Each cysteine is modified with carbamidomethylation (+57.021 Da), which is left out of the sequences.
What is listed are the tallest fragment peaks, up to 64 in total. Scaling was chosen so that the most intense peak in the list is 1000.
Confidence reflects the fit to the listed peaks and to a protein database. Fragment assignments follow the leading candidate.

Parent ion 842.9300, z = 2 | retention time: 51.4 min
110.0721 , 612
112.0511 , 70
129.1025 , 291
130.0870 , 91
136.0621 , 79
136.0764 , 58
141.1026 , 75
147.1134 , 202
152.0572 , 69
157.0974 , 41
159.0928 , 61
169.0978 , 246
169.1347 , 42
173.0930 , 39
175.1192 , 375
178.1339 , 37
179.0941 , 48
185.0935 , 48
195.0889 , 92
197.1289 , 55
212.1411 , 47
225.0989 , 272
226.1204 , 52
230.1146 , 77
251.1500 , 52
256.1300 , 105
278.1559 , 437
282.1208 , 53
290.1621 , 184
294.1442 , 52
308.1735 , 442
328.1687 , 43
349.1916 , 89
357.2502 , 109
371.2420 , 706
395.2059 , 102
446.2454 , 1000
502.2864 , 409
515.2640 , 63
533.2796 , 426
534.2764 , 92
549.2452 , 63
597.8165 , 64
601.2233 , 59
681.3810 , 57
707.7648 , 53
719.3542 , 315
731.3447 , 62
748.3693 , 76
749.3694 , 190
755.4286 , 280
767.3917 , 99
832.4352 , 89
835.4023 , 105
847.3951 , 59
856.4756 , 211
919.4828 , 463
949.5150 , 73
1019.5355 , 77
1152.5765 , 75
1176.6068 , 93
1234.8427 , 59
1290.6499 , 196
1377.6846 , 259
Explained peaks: 110.07 -> immonium H, 129.10 -> y(1)-H2O, 130.09 -> y(1)-NH3, 141.10 -> int. PA-CO, 147.11 -> y(1), 157.10 -> int. SP-CO, 159.09 -> immonium W, 169.10 -> int. PA, 185.09 -> int. SP, 195.09 -> int. GH, 225.10 -> int. HS, 256.13 -> int. SPA, 278.16 -> y(2), 282.12 -> int. GHS, 290.16 -> b(3)-H2O, 308.17 -> b(3), 349.19 -> y(3), 395.21 -> b(4), 446.25 -> y(4), 515.26 -> y(5)-H2O, 533.28 -> y(5), 549.25 -> b(6)-NH3, 719.35 -> y(6), 748.37 -> b(8)-H2O, 749.37 -> b(8)-NH3, 832.44 -> y(7), 835.40 -> b(9)-H2O, 919.48 -> y(8), 1152.58 -> b(11), 1176.61 -> y(11), 1290.65 -> y(12), 1377.68 -> y(13)
Leading candidate: LGHSNGTVSLWSPAMK - very high
Calculated mass: 1683.8403 Da
Explained intensity: 65%
Bond coverage: 11 of 15
From protein: WD repeat-containing protein 46 (WDR46, O15213)
Protein's organism: Homo sapiens
Measured neutral mass: 1683.845 Da

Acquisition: The sample was sourced from Homo sapiens. The method of fragmentation was HCD.